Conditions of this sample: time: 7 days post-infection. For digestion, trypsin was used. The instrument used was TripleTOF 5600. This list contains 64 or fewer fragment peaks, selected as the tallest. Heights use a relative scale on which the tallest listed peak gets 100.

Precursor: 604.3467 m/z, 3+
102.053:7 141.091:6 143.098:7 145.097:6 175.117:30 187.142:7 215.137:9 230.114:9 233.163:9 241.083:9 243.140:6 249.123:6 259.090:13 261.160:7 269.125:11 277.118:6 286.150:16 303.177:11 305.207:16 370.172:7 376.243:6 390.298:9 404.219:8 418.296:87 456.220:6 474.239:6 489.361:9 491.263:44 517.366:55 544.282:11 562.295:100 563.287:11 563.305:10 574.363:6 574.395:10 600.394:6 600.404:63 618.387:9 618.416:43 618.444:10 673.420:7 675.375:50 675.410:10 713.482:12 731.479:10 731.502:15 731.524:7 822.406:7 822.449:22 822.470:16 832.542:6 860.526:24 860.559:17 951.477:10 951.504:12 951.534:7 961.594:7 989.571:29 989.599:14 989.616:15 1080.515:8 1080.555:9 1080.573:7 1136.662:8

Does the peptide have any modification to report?
Yes, the peptide bears an iTRAQ 8-plex tag on the N-terminus.

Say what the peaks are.
y1 = 175.117 | int. TL-CO = 187.142 | int. TL = 215.137 | int. TQ = 230.114 | int. FL-CO = 233.163 | int. EE-H2O = 241.083 | int. EF-CO = 249.123 | int. EE = 259.090 | int. FL = 261.160 | int. EF = 277.118 | y2-NH3 = 286.150 | y2 = 303.177 | a1 = 390.298 | y3 = 404.219 | b1 = 418.296 | y4-NH3 = 474.239 | a2 = 489.361 | y4 = 491.263 | b2 = 517.366 | y5-H2O = 544.282 | y5 = 562.295 | b3-H2O = 600.404 | b3 = 618.416 | y6 = 675.375 | b4-H2O = 713.482 | b4 = 731.502 | y7 = 822.449 | a5 = 832.542 | b5 = 860.526 | y8 = 951.477 | b6 = 989.571 | y9 = 1080.515 | b7 = 1136.662

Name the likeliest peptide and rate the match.
[+304.2054]-LVTLEEFLASTQR
Est. probability: 0.99

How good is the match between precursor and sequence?
The calculated value is m/z 604.3454, and the resulting error is +2.2 ppm.

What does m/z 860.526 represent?
For m/z 860.526, the assignment is b5: the first 5 residues (LVTLE), charge 1+.

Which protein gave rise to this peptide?
Nucleobindin-1 (NUCB1, A0ABI8A8I7), residues 333 to 345.